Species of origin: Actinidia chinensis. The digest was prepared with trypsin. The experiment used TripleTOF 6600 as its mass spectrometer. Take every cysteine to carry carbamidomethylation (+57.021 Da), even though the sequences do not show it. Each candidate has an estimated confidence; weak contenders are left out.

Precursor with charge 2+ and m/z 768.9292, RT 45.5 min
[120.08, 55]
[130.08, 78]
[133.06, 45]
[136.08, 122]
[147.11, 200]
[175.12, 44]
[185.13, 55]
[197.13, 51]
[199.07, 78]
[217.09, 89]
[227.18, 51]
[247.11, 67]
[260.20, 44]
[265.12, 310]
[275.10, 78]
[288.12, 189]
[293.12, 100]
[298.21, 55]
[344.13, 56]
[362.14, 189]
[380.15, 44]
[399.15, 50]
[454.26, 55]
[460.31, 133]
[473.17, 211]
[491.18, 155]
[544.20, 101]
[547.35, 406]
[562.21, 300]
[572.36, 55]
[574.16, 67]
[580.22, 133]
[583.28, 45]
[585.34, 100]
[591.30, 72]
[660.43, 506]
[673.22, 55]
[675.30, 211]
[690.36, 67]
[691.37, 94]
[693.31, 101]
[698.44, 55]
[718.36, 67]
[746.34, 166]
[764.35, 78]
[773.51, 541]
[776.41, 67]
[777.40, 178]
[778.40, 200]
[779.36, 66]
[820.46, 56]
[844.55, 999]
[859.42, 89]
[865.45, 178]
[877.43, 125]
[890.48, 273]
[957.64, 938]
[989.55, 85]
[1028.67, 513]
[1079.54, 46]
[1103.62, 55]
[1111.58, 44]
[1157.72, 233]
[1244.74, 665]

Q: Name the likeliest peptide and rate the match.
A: EYSEALALLSSLIK, secure

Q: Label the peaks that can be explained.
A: 844.55 [y8] | 957.64 [y9] | 1244.74 [y12] | 773.51 [y7] | 1028.67 [y10] | 660.43 [y6] | 547.35 [y5] | 265.12 [a2] | 562.21 [b5-H2O] | 1157.72 [y11] | 675.30 [b6-H2O] | 147.11 [y1] | 288.12 [int SEA] | 362.14 [b3-H2O] | 746.34 [b7-H2O] | 491.18 [b4-H2O] | 580.22 [b5] | 460.31 [y4] | 877.43 [b8] | 136.08 [imm Y] | 693.31 [b6] | 293.12 [b2] | 859.42 [b8-H2O] | 130.08 [y1-NH3] | 275.10 [b2-H2O] | 764.35 [b7] | 185.13 [int AL] | 260.20 [y2] | 380.15 [b3]
Probable co-eluting peptide: INAINAATEAACLVLSVDETVK [z=3] - 591.30 [y5] | 777.40 [y7] | 890.48 [y8] | 989.55 [y9]